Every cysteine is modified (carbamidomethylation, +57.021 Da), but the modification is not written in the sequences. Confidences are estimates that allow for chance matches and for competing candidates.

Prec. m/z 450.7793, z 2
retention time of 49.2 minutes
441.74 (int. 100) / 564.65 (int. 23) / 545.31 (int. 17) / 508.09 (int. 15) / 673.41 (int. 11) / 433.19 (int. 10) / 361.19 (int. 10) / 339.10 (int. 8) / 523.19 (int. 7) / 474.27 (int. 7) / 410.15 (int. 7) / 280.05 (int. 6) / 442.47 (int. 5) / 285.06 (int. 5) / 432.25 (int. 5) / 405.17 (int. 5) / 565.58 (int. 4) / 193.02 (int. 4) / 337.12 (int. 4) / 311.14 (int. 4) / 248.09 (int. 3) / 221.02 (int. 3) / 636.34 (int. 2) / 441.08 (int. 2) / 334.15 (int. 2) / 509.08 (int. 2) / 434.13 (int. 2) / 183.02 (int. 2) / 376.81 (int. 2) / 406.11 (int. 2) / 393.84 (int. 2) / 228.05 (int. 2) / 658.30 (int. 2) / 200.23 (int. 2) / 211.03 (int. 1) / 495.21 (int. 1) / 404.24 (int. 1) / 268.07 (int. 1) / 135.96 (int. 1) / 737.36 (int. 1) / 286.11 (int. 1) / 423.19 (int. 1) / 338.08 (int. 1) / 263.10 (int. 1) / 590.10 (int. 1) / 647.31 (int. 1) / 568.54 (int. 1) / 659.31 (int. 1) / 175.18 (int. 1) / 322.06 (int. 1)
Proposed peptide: QVGAAILTK
Chance of being right: 0.99
Modifications: none; Chemical formula: C40H73N11O12; Mass error: +0.0 ppm; Share of listed intensity explained: 60%; From protein: Cytidine deaminase (HNR31_000089, A0A7V9Z3E5); Location: 25-33; Protein's organism: Thermaerobacillus caldiproteolyticus; Neutral mass: 899.544 Da; Cleavage: one end was not made by the enzyme; Order not fixed by the main ion series: Q1-V2, T8-K9
Annotation: y2 (248.09), y3 (361.19), y4 (474.27), y5 (545.31), y7 (673.41), y7^2 (337.12), b3 (285.06), b4-NH3 (339.10), b5-NH3 (410.15), b6-NH3 (523.19), b7-NH3 (636.34), parent-H2O^2 (441.74)

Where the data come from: Taxon: Thermaerobacillus caldiproteolyticus. Experimental condition: strain: 1A02591; material: culture supernatant (secretome); medium: casein medium (0.3% casein, 0.2% yeast extract, artificial seawater, pH 7.5); time: 12 h growth at 55°C; extract: TCA/acetone precipitated proteins, trypsin digest; genome: JAEILW000000000. The protein sample was treated with trypsin for digestion. For these measurements the instrument was LTQ Orbitrap Elite and fragmentation was done by CID. Fragment tolerance: 0.5 m/z.